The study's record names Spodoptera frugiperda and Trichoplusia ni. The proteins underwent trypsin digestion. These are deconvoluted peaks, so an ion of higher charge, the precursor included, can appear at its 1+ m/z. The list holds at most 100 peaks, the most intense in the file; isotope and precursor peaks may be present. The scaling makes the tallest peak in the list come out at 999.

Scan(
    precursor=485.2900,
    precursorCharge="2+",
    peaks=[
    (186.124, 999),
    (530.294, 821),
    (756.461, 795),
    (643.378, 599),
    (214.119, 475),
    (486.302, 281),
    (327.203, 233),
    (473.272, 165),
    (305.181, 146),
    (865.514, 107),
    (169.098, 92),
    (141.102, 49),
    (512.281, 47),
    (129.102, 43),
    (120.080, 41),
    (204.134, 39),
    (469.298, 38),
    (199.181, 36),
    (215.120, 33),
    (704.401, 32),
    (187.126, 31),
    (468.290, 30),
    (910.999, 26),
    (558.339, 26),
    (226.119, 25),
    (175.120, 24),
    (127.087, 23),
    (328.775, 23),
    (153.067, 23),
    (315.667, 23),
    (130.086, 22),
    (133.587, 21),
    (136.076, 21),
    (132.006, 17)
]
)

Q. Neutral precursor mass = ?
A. 968.565 Da, calculated as (m/z − 1.00728) × 2.

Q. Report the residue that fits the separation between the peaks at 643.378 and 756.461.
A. The peaks are 113.083 apart, matching leucine or isoleucine (L/I) with residue mass 113.084.

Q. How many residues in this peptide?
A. Peptide length = 10 residues.

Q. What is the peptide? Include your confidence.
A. NVLIGPATGK
Probability correct: 0.99

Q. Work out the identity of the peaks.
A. y2 204.13; y3 305.18; y5 473.27; y6 530.29; y7 643.38; y8 756.46; b2 214.12; b3 327.20; y1-H2O 129.10; y1-NH3 130.09; y6-H2O 512.28; a2 186.12; int. PA-CO 141.10; int. PA 169.10; int. GPA 226.12; a2 13C 187.13; b2 13C 215.12

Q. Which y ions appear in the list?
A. y2, y3, y5, y6, y7 and y8.

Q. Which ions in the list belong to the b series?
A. b2 and b3.

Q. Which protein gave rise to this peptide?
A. Uncharacterized protein LOC118267408 isoform X1 (LOC118267408, A0A9R0DNE1, Spodoptera frugiperda), residues 1114 to 1123; number of other genes with the same peptide: 2.

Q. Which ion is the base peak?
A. The ion a2 accounts for m/z 186.124: the first 2 residues (NV), charge 1+, minus CO.